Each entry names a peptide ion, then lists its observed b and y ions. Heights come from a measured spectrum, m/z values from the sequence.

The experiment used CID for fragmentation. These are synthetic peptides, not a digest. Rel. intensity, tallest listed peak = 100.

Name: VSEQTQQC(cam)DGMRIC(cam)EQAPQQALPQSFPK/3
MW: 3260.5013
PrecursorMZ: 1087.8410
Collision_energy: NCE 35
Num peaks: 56
391.234 3 y3+
444.209 2 b4+
478.266 3 y4+
545.257 2 b5+
606.325 1 y5+
620.838 22 y11++
656.356 10 y12++
673.315 3 b6+
703.377 80 y6+
710.801 2 b12++
720.386 2 y13++
767.343 2 b13++
784.907 3 y14++
801.374 7 b7+
816.461 27 y7+
847.358 5 b14++
864.922 3 y15++
887.499 19 y8+
911.879 4 b15++
921.464 8 y16++
961.404 7 b8+
975.909 13 b16++
999.515 35 y17++
1011.427 64 b17++
1015.557 16 y9+
1059.954 14 b18++
1076.431 10 b9+
1093.546 3 y19++
1123.983 4 b19++
1133.453 2 b10+
1143.616 4 y10+
1151.059 14 y20++
1188.012 7 b20++
1223.531 30 b21++
1231.075 29 y21++
1240.668 100 y11+
1264.493 7 b11+
1280.073 65 b22++
1295.104 9 y22++
1311.706 20 y12+
1328.599 5 b23++
1359.133 13 y23++
1392.629 5 b24++
1409.657 25 y24++
1420.594 9 b12+
1436.145 4 b25++
1439.764 2 y13+
1473.686 6 y25++
1509.679 16 b26++
1533.678 7 b13+
1538.208 3 y26++
1568.807 3 y14+
1693.709 3 b14+
1728.837 4 y15+
1822.752 2 b15+
1950.810 2 b16+

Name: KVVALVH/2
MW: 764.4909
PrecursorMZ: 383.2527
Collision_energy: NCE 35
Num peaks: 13
156.077 58 y1+
228.171 17 b2+
255.145 13 y2+
269.671 2 y5++
319.205 5 y6++
327.239 8 b3+
368.229 7 y3+
398.276 3 b4+
439.266 20 y4+
511.360 9 b5+
538.335 100 y5+
610.429 52 b6+
637.403 94 y6+

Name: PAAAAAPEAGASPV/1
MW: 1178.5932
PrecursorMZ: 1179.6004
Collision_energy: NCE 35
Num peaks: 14
382.208 2 b5+
453.246 7 b6+
501.267 2 y6+
679.341 10 b8+
727.362 58 y8+
750.378 15 b9+
798.399 11 y9+
807.400 10 b10+
869.436 2 y10+
878.437 36 b11+
940.473 1 y11+
965.469 100 b12+
1011.511 2 y12+
1062.521 3 b13+

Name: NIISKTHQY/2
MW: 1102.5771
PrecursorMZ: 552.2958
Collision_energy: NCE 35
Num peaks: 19
182.081 3 y1+
228.134 28 b2+
310.140 9 y2+
329.200 2 b6++
341.218 20 b3+
382.190 2 y6++
397.730 2 b7++
428.250 4 b4+
438.732 43 y7++
447.199 7 y3+
461.759 43 b8++
495.274 10 y8++
556.345 7 b5+
657.393 3 b6+
676.341 13 y5+
763.373 73 y6+
794.452 21 b7+
876.457 100 y7+
922.510 4 b8+

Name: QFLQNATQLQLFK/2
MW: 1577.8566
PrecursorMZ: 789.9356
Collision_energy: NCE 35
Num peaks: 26
276.134 11 b2+
294.181 18 y2+
388.737 3 y6++
389.218 24 b3+
407.265 37 y3+
517.277 16 b4+
531.801 1 y9++
535.324 57 y4+
595.830 18 y10++
631.320 7 b5+
648.408 51 y5+
652.372 21 y11++
702.357 12 b6+
725.906 10 y12++
776.466 40 y6+
803.405 4 b7+
877.514 100 y7+
931.463 10 b8+
948.551 54 y8+
1044.547 17 b9+
1062.594 98 y9+
1172.606 18 b10+
1190.653 43 y10+
1285.690 16 b11+
1303.737 30 y11+
1432.758 12 b12+

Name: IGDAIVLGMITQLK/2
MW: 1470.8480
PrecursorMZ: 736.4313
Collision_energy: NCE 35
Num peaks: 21
260.197 4 y2+
286.140 4 b3+
357.177 11 b4+
388.255 9 y3+
452.270 2 y8++
470.261 14 b5+
489.303 28 y4+
569.329 30 b6+
593.865 3 y11++
602.387 13 y5+
682.413 38 b7+
790.449 100 y7+
870.475 11 b9+
903.533 53 y8+
983.559 18 b10+
1002.602 58 y9+
1084.607 9 b11+
1115.686 8 y10+
1186.723 1 y11+
1212.666 6 b12+
1325.750 7 b13+

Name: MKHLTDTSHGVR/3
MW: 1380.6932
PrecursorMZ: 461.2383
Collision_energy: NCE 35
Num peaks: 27
175.119 3 y1+
199.104 1 b3++
234.638 18 y4++
260.143 24 b2+
274.187 1 y2+
278.154 2 y5++
328.677 33 y6++
331.209 9 y3+
363.684 2 b6++
386.191 7 y7++
397.202 3 b3+
414.208 3 b7++
436.715 19 y8++
468.268 9 y4+
493.257 28 y9++
510.286 5 b4+
526.253 4 b9++
555.300 6 y5+
561.786 100 y10++
604.298 6 b11++
611.333 2 b5+
625.834 13 y11++
656.347 5 y6+
726.360 14 b6+
771.374 2 y7+
872.422 11 y8+
985.506 2 y9+

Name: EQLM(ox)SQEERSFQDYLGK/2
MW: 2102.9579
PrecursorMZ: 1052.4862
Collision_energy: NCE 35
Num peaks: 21
480.282 80 y4+
595.309 30 y5+
723.367 20 y6+
812.849 20 b13++
862.361 20 b7+
867.394 10 y14++
894.381 10 b14++
923.936 30 y15++
957.468 20 y8+
979.433 20 b16++
987.965 100 y16++
991.404 10 b8+
1113.569 40 y9+
1147.505 30 b9+
1242.611 20 y10+
1371.654 10 y11+
1381.605 20 b11+
1509.664 20 b12+
1586.745 20 y13+
1624.691 70 b13+
1787.754 20 b14+

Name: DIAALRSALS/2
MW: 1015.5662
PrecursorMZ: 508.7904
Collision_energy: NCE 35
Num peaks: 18
219.134 10 y2+
229.118 9 b2+
300.155 7 b3+
371.193 8 b4+
377.203 5 y4+
394.735 7 y8++
399.727 11 b8++
451.277 1 y9++
456.269 100 b9++
484.277 9 b5+
533.304 10 y5+
640.378 13 b6+
646.388 14 y6+
717.425 9 y7+
727.410 3 b7+
788.462 24 y8+
798.447 38 b8+
911.531 15 b9+